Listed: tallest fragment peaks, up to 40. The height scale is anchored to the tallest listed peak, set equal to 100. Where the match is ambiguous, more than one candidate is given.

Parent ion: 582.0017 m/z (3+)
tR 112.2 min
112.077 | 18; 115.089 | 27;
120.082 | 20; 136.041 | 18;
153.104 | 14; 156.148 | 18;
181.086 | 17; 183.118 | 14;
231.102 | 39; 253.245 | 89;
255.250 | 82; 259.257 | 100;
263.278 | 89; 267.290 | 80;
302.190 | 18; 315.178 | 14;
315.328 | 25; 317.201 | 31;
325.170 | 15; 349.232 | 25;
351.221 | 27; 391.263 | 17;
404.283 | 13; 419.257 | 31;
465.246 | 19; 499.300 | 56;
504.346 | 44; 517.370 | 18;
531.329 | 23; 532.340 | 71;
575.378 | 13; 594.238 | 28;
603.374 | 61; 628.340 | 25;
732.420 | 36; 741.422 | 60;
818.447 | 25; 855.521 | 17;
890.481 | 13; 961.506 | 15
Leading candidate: [TMTpro]-NLAESALLEPQVR (prob. 0.99)
Calculated mass: 1742.9851 Da
Share of listed intensity explained: 31%
Measured neutral mass: 1742.983 Da
Order taken from the database: S5-A6, P10-R13
Peak identities:
y4	499.300
y5	628.340
y6	741.422
b1	419.257
b2	532.340
b3	603.374
b4	732.420
b6	890.481
a1	391.263
a2	504.346
a3	575.378

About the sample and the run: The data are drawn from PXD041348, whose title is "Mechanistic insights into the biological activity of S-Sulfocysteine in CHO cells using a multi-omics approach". The sample was obtained from Cricetulus griseus. Recorded for this sample: run type: fraction series; strain: CHO-K1 GS; material: cells; extract: tryptic peptides, high pH reversed-phase fraction; fraction: fraction 2. Protease used: trypsin. Instrument = timsTOF Pro.